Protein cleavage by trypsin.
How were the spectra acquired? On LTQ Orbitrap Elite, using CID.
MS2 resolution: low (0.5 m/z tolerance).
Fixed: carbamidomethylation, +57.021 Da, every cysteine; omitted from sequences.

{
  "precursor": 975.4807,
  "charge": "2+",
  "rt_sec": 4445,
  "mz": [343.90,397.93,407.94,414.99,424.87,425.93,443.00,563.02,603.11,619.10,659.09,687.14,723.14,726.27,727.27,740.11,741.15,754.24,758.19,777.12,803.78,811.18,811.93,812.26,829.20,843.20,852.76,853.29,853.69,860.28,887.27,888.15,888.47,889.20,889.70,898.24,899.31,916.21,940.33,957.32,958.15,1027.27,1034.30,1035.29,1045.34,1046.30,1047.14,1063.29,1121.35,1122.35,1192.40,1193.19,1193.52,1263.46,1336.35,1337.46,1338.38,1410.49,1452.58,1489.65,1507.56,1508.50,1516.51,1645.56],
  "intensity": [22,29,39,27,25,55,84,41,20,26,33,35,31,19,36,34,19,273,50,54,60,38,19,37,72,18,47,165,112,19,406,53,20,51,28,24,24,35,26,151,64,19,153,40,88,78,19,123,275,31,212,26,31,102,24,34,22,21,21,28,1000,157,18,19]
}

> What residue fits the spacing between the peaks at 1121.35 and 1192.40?
The difference is 71.05, which corresponds to alanine (A), residue mass 71.04.

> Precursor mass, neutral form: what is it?
1948.947 Da. Working: subtract the proton mass 1.00728 from the m/z, then multiply by 2.

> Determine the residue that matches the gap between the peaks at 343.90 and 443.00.
The gap equals 99.10 and corresponds to valine (V), which has a residue mass of 99.07.

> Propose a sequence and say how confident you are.
1) ATGNVPFAASFPGGIEESAK 0.99

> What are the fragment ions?
b4 at 343.90, a5 at 414.99, b5-NH3 at 425.93, b5 at 443.00, y5 at 563.02, b7 at 687.14, b8-H2O at 740.11, y15²⁺ at 754.24, b8 at 758.19, y16²⁺ at 803.78, b9-H2O at 811.18, b9 at 829.20, y9 at 887.27, y9 13C at 888.15, b10-H2O at 898.24, b10 at 916.21, y10 at 1034.30, y10 13C at 1035.29, b11-H2O at 1045.34, b11 at 1063.29, y11 at 1121.35, y11 13C at 1122.35, y12 at 1192.40, y13 at 1263.46, y14 at 1410.49, y15-H2O at 1489.65, y15 at 1507.56, y15 13C at 1508.50, b16 at 1516.51, b17 at 1645.56